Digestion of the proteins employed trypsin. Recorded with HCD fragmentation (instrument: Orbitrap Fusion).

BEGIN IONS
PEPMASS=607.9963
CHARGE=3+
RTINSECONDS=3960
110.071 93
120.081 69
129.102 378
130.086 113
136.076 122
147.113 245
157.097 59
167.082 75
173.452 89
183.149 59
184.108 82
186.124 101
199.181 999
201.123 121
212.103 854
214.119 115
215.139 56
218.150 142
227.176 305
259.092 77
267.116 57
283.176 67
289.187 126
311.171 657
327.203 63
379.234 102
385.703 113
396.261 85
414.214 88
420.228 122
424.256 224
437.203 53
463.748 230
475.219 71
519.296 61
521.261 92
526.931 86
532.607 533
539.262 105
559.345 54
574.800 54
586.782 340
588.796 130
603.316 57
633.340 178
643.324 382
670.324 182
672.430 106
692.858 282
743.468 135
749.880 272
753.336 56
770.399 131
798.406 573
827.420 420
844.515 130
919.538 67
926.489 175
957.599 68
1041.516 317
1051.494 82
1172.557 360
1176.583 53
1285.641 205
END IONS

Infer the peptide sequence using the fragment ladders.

Precursor (3+) at m/z 607.9963: neutral mass 1820.967 Da.

In the y series, reading runs from the C-terminus and begins at water plus a proton (19.018):
y1 147.113: +128.095 = K
y2 218.150: +71.037 = A
y3 289.187: +71.037 = A
y4 420.228: +131.041 = M
y5 519.296: +99.068 = V
y6 633.340: +114.044 = N
y7 770.399: +137.059 = H
y8 827.420: +57.021 = G
y9 926.489: +99.069 = V
y10 1041.516: +115.027 = D
y11 1172.557: +131.041 = M
y12 1285.641: +113.084 = L/I
Last y -> MH+ (whole peptide): 536.33 = an unread stretch

These steps get as far as {536.33}LMDVGHNVMAAK, leaving the gaps open. L = Leu or Ile.

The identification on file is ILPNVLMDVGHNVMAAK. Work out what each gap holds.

The gap of 536.33 is ILPNV, calculated 536.332.
Its calculated mass is 1820.964 Da, and the precursor gives 1820.967.

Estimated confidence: 99%
Fragment assignments: imm. H (110.071); y1-H2O (129.102); y1-NH3 (130.086); y1 (147.113); int. VG (157.097); int. PN-CO (184.108); int. NV-CO (186.124); a2 (199.181); y2-NH3 (201.123); int. PN (212.103); int. NV (214.119); y2 (218.150); b2 (227.176); y3 (289.187); int. PNV (311.171); int. NVL (327.203); y7²⁺ (385.703); y8²⁺ (414.214); y4 (420.228); int. LPNV (424.256); y9²⁺ (463.748); y5 (519.296); y10²⁺ (521.261); y15³⁺ (532.607); y11²⁺ (586.782); y6 (633.340); y12²⁺ (643.324); int. PNVLMD (670.324); y13²⁺ (692.858); y14²⁺ (749.880); y7 (770.399); y15²⁺ (798.406); y8 (827.420); y9 (926.489); y10 (1041.516); y11 (1172.557); y12 (1285.641)